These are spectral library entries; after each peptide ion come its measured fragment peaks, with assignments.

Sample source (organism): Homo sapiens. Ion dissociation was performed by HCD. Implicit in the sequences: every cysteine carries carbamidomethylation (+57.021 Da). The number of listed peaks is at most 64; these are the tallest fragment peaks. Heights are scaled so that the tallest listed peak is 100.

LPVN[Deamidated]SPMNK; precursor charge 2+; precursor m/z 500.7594
110.072 2
126.055 2
129.102 26 y1-H2O+
130.086 8 y1-NH3+
136.076 2
147.113 10 y1+
169.133 78 internal PV-CO
183.149 33 a2+
197.128 29 internal PV
201.105 5 internal PM-CO
209.092 5
211.144 37 b2+
211.164 1
226.119 16
229.100 6 internal PM
243.145 2 y2-H2O+
244.130 10 y2-NH3+
261.156 25 y2+
310.212 5 b3+
311.171 5
312.154 11 internal PVN[Deamidated]
343.142 10 internal PMN
344.124 8
361.154 4
381.175 4
392.197 5 y3+
398.204 2
399.186 9 internal PVN[Deamidated]S
413.148 1
425.239 7 b4+
430.172 2 internal SPMN
431.160 4 internal N[Deamidated]SPM
434.716 2
435.213 7 y8-H2O++
435.709 2 y8-NH3++
443.725 32
444.219 86 y8++
471.238 4 y4-H2O+
472.224 10 y4-NH3+
489.249 65 y4+
491.246 5
512.271 4 b5+
545.205 2
558.269 2 y5-H2O+
559.259 4 y5-NH3+
576.281 40 y5+
622.838 2
627.279 2 internal PVN[Deamidated]SPM
656.271 5
672.320 2
673.300 6 y6-H2O+
674.292 9
690.323 29
691.309 100 y6+
742.316 2
772.366 8 y7-H2O+
773.357 4 y7-NH3+
789.391 21
790.377 71 y7+
800.349 2
814.434 2
869.416 2 y8-H2O+
886.443 11
887.436 22 y8+
Chance of being right: 99%

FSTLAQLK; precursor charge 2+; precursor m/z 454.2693
110.072 1
113.072 1
120.082 100 immonium F
129.103 8 y1-H2O+
130.087 5 y1-NH3+
136.076 7
143.119 2
144.081 1
147.113 8 y1+
159.092 2
162.092 16
169.134 4
171.077 1
175.120 2
187.145 8 internal TL-CO
189.103 4
197.129 3 internal TL-H2O
200.104 8 internal AQ
203.122 2
207.114 42 a2+
209.166 2
210.149 1
215.140 7 internal TL
217.098 6 b2-H2O+
221.093 1
235.109 11 b2+
242.151 1 internal QL
246.182 5
260.198 10 y2+
284.161 4 internal STL-H2O
286.177 2 internal TLA
286.692 2 y5++
300.135 2
302.172 2 internal STL
303.205 2
313.189 8 internal LAQ
318.146 7 b3-H2O+
328.212 2 y6-H2O++
336.229 1
362.723 6
370.247 4 y3-H2O+
371.230 6 y3-NH3+
373.210 3 internal STLA
388.257 5 y3+
396.225 1
403.729 3
414.236 5 internal TLAQ
426.323 2
435.335 11
442.267 1 y4-NH3+
459.294 28 y4+
465.246 2
501.267 1
527.324 3
572.379 20 y5+
638.366 1
673.427 35 y6+
707.410 5
724.436 5
742.458 2
760.459 28 y7+
770.447 2
774.440 2
880.393 2
Chance of being right: 99%

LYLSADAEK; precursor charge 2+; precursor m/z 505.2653
119.050 1
129.103 2 y1-H2O+
130.087 1 y1-NH3+
136.076 60 immonium Y
147.114 4 y1+
159.077 2 internal SA
187.072 1 internal AD
201.087 1 internal AE
201.124 2 internal LS
249.161 89 a2+
254.150 1
258.109 1 internal ADA
258.145 4 y2-H2O+
274.104 5 internal SAD
276.156 5 y2+
277.156 33 b2+
316.115 2 internal DAE
327.130 2
345.142 5 internal SADA
347.194 12 y3+
387.150 1 internal ADAE
387.192 2
390.239 2 b3+
413.206 1
430.230 1
440.215 2
456.171 3
458.224 2
462.221 7 y4+
464.959 1
474.185 4
533.259 10 y5+
559.273 1
569.260 1
587.269 3
602.279 2 y6-H2O+
620.291 51 y6+
715.364 5 y7-H2O+
733.375 100 y7+
878.430 2 y8-H2O+
896.440 24 y8+
Chance of being right: 99%

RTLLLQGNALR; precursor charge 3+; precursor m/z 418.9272
112.088 1 immonium R-NH3
129.066 1
129.103 3
144.082 6
149.024 6
156.114 1
157.109 2 y1-H2O+
158.093 4 y1-NH3+
169.062 2
172.072 3 internal GN
175.120 21 y1+
186.088 1 internal QG
187.109 2
198.088 1
213.136 1
241.131 2 b2-NH3+
242.151 2 internal LQ
243.110 6 internal GNA
258.157 2 b2+
271.177 4 y2-NH3+
283.105 8
288.205 8 y2+
311.172 4
320.680 7
327.215 3
342.215 1 y3-NH3+
343.247 8 a3+
354.141 6
354.216 2 b3-NH3+
359.242 8 y3+
370.257 1
371.241 28 b3+
422.206 1
439.230 1
439.304 2
456.260 5 y4-NH3+
456.331 43 a4+
457.269 1
466.242 1
473.286 9 y4+
483.342 2
484.327 100 b4+
513.280 6 y5-NH3+
530.307 58 y5+
569.415 20 a5+
597.411 27 b5+
614.433 4
624.314 2
640.355 4
641.340 24 y6-NH3+
658.366 21 y6+
725.470 2 b6+
771.454 2 y7+
Chance of being right: 99%

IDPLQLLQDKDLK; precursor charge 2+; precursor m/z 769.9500
120.082 30
129.103 38 y1-H2O+
130.087 20 y1-NH3+
147.114 19 y1+
171.150 10
173.129 10
175.121 5
183.114 16
183.150 27
199.145 12
201.124 23 a2+
211.145 17
213.088 10
215.140 10
221.129 5
226.120 26
229.119 5 b2+
242.151 16
242.187 5 y2-H2O+
243.135 14
260.198 37 y2+
296.198 11
312.156 5
314.134 5
326.173 13 b3+
339.204 50 internal PLQ
375.226 6 y3+
433.716 12
452.290 14 internal PLQL
454.233 5 internal DPLQ
459.227 4
468.247 12
503.320 18 y4+
565.372 5 internal PLQLL
567.317 14 b5+
600.301 6
618.349 6 y5+
655.895 24 y11++
656.389 27
680.395 6 b6+
695.383 5
713.390 18
728.393 9 y6-H2O+
729.391 12
746.405 11 y6+
756.373 6
777.428 100
810.489 6
827.416 16
859.491 30 y7+
926.474 9
949.482 13
954.550 5
972.575 25 y8+
1034.558 10
1041.503 12
1051.586 16
1083.603 20 y9-NH3+
1096.544 12
1097.549 13
1100.635 10 y9+
1225.602 4
1229.577 10
1310.776 5 y11+
Chance of being right: 90%